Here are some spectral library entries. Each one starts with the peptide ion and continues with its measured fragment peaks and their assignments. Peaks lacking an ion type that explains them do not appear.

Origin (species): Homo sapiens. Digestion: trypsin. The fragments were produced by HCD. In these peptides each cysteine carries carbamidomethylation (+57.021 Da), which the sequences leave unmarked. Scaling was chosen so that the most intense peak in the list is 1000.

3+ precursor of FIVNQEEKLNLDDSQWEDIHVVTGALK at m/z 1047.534
{120.081, 310}[Imm-F] {129.102, 96}[y(1)-H2O] {130.086, 141}[y(1)-NH3]
{147.113, 242}[y(1)] {159.092, 125}[Imm-W] {233.165, 764}[a(2)]
{243.108, 76}[int. NQ] {260.197, 88}[y(2)] {261.160, 1000}[b(2)]
{360.228, 104}[b(3)] {388.254, 147}[y(4)] {412.753, 143}[y(8)++]
{469.302, 106}[y(9)++] {489.307, 502}[y(5)] {588.372, 654}[y(6)]
{684.369, 342}[y(12)++] {687.441, 405}[y(7)] {791.918, 127}[y(14)++]
{792.421, 228}[y(14)++ 13C] {824.501, 852}[y(8)] {937.587, 237}[y(9)]
{1020.510, 141}[y(18)++] {1041.531, 96}[precursor-H2O+++] {1041.864, 494}[precursor-NH3+++]
{1052.608, 388}[y(10)] {1077.056, 170}[y(19)++] {1084.552, 92}[b(9)-NH3]
{1101.591, 218}[b(9)] {1181.661, 616}[y(11)] {1205.609, 145}[y(21)++]
{1206.117, 361}[y(21)++ 13C] {1215.627, 130}[b(10)] {1227.573, 111}[b(20)++]
{1270.149, 106}[y(22)++] {1277.115, 100}[b(21)++] {1328.703, 101}[b(11)]
{1367.727, 514}[y(12)] {1440.744, 142}[y(25)++] {1441.205, 377}[b(25)++]
{1558.763, 95}[b(13)] {1773.876, 98}[b(15)]
Probability: 0.99